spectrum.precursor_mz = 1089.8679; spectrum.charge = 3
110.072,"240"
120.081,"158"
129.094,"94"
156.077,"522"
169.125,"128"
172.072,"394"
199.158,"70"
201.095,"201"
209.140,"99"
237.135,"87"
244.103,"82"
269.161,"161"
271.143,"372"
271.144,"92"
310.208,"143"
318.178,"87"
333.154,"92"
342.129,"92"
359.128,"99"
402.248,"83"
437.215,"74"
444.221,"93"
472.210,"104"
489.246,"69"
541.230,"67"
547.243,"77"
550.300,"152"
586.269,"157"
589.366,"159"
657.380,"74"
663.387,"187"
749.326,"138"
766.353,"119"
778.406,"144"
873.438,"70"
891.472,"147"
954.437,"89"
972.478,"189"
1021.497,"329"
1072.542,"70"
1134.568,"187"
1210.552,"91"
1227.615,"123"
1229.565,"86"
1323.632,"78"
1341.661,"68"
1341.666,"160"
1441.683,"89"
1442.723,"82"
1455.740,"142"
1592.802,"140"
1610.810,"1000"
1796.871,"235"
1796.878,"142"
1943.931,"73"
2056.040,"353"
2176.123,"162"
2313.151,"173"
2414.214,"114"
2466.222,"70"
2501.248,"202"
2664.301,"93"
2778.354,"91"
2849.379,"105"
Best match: GNVFANYSTGSILFGEPATNAQHSFFQLIH [toss-up]; or GNVFANYSTGSILFGEPATNAQHSFFQLLH [toss-up]
Leucine and isoleucine cannot be told apart here.
Precursor neutral mass: 3266.582 Da
Ions assigned for the first candidate:
m/z 110.072: imm(H)
m/z 120.081: imm(F)
m/z 156.077: y1
m/z 172.072: b2
m/z 269.161: y2
m/z 271.143: b3
m/z 333.154: int(FAN)
m/z 489.246: b5
m/z 586.269: b6-NH3
m/z 657.380: y5
m/z 749.326: b7-NH3
m/z 766.353: b7
m/z 891.472: y7
m/z 954.437: b9
m/z 972.478: y17^2
m/z 1227.615: y10
m/z 1341.666: y11
m/z 1442.723: y12
m/z 1592.802: y14-H2O
m/z 1610.810: y14
m/z 1796.871: y16
m/z 1943.931: y17

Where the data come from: Protease used: trypsin.